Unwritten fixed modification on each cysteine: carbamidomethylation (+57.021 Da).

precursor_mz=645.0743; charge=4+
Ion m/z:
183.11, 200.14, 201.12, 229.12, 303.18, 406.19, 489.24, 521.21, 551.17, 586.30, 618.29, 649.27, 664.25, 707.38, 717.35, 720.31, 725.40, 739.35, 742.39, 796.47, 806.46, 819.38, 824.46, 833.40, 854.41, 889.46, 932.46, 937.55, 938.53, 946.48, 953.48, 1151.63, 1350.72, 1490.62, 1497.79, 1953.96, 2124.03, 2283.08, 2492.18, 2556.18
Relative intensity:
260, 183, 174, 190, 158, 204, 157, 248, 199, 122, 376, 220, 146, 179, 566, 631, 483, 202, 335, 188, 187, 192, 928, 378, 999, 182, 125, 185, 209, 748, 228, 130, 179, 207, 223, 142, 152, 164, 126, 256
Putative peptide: no peptide assigned
Observed mass: 2576.268 Da

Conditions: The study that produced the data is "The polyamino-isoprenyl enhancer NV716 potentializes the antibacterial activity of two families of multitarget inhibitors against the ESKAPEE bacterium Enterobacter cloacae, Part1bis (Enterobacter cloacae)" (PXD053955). Derived from Enterobacter cloacae. Proteins were digested with trypsin. Acquisition instrument: Q Exactive Plus. Processing: isotope clusters collapsed and converted to charge 1; other peaks left as measured.